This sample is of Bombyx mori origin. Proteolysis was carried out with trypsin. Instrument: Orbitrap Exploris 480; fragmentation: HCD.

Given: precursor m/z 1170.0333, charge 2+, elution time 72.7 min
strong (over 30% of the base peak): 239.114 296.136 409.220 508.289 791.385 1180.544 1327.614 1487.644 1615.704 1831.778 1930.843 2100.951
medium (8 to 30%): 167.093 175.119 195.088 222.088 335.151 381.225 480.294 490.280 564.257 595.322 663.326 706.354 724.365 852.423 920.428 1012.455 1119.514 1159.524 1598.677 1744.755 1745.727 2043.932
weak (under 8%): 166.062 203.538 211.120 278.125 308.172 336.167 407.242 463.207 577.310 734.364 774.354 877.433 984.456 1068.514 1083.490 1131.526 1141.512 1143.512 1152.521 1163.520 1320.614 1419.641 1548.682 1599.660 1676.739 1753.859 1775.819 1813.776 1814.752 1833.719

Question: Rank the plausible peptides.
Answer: THGLVSEQC[Carbamidomethyl]FPYEGAVTQC[Carbamidomethyl]R
Reliability: firm
Not ruled out: nothing close

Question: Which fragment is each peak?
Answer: 175.119 [y1 +R] | 335.151 [y2 +C[Carbamidomethyl]] | 463.207 [y3 +Q] | 564.257 [y4 +T] | 663.326 [y5 +V] | 734.364 [y6 +A] | 791.385 [y7 +G] | 920.428 [y8 +E] | 1083.490 [y9 +Y] | 1180.544 [y10 +P] | 1327.614 [y11 +F] | 1487.644 [y12 +C[Carbamidomethyl]] | 1615.704 [y13 +Q] | 1744.755 [y14 +E] | 1831.778 [y15 +S] | 1930.843 [y16 +V] | 2043.932 [y17 +L] | 2100.951 [y18 +G] | 1119.514 [y19 2+ +H] | 239.114 [b2 +TH] | 296.136 [b3 +G] | 409.220 [b4 +L] | 508.289 [b5 +V] | 595.322 [b6 +S] | 724.365 [b7 +E] | 852.423 [b8 +Q] | 1012.455 [b9 +C[Carbamidomethyl]] | 1159.524 [b10 +F] | 1419.641 [b12 +PY] | 1548.682 [b13 +E] | 1676.739 [b15 +GA] | 1775.819 [b16 +V] | 774.354 [y7-NH3] | 1163.520 [y10-NH3] | 1598.677 [y13-NH3] | 1813.776 [y15-H2O] | 1814.752 [y15-NH3] | 278.125 [b3-H2O] | 490.280 [b5-H2O] | 577.310 [b6-H2O] | 706.354 [b7-H2O] | 1141.512 [b10-H2O] | 211.120 [a2] | 381.225 [a4] | 480.294 [a5] | 984.456 [a9] | 1131.526 [a10] | 167.093 [internal HG-CO] | 195.088 [internal HG] | 308.172 [internal HGL] | 407.242 [internal HGLV]